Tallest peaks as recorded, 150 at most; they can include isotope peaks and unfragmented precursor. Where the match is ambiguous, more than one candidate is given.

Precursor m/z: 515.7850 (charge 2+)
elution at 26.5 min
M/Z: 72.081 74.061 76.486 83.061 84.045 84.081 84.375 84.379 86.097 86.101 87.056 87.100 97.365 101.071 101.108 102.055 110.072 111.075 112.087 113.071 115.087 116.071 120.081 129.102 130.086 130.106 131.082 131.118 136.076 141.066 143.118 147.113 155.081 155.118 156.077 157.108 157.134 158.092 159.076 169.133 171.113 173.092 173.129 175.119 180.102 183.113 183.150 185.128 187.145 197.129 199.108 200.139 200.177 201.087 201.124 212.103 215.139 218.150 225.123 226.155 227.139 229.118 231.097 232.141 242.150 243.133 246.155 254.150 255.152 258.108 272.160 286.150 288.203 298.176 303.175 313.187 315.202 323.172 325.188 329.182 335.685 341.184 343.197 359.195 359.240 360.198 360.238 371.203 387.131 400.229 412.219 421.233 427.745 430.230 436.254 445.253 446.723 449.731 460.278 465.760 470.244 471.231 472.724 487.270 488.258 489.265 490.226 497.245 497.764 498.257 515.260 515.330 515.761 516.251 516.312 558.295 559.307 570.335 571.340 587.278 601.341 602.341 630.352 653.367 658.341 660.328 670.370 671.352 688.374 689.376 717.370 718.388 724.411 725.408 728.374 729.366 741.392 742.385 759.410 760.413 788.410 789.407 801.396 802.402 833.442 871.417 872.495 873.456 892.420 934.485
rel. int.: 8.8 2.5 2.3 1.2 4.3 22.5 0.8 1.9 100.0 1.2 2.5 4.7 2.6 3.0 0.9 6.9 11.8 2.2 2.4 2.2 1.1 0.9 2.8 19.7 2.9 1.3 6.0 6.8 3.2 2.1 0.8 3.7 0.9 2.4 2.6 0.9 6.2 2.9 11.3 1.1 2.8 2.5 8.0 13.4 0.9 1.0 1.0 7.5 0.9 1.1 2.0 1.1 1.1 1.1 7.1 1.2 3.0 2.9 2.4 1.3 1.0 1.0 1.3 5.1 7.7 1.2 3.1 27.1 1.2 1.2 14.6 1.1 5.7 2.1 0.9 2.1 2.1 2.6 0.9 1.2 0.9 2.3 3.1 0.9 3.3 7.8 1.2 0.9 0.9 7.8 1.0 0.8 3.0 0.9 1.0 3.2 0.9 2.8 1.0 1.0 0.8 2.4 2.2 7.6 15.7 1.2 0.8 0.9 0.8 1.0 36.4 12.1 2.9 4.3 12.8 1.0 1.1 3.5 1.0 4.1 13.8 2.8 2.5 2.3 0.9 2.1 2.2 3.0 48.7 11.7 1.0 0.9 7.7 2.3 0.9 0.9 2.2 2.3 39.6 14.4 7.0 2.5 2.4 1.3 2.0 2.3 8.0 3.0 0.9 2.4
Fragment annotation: 84.045 Imm-Q-NH3, 86.097 Imm-L/I, 87.100 Imm-L/I isotope, 101.071 Imm-Q, 112.087 Imm-R-NH3, 131.082 a2+, 141.066 b2-H2O+, 157.108 y1-H2O+, 157.134 int(LA-CO), 158.092 y1-NH3+, 159.076 b2+, 173.129 int(SL-CO), 175.119 y1+, 183.113 int(SL-H2O), 185.128 int(LA), 201.124 int(SL), 232.141 y2+, 242.150 int(LQ), 254.150 b3-H2O+, 255.152 b3-H2O+ isotope, 272.160 b3+, 315.202 a4+, 325.188 b4-H2O+, 329.182 int(SLQ), 335.685 y6-H2O++, 343.197 b4+, 359.195 int(SLAS), 360.198 y3+, 371.203 y7-H2O++, 412.219 b5-H2O+, 427.745 y8-H2O++, 430.230 b5+, 470.244 y4-H2O+, 471.231 y4-NH3+, 488.258 y4+, 489.265 y4+ isotope, 601.341 y5+, 602.341 y5+ isotope, 653.367 b7-H2O+, 671.352 y6-NH3+, 688.374 y6+, 689.376 y6+ isotope, 742.385 y7-NH3+, 759.410 y7+, 760.413 y7+ isotope, 872.495 y8+
Best candidate: ASLASLQQGR
Reliability: firm, 99%
Theoretical neutral mass: 1029.5567 Da | Intensity explained: 56% | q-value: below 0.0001 | Protein: Transcriptional regulator, Fis family (Pden_4989, A1BC05) | Species: Paracoccus denitrificans | Precursor neutral mass: 1029.555 Da | Stretches of unproven order: A1-S2

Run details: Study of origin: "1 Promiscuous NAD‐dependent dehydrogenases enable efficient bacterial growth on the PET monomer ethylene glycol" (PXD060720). Species of origin: Paracoccus denitrificans SD1. Recorded for this sample: material: cells. Proteolytic enzyme: trypsin. These are HCD spectra acquired on Orbitrap Exploris 480.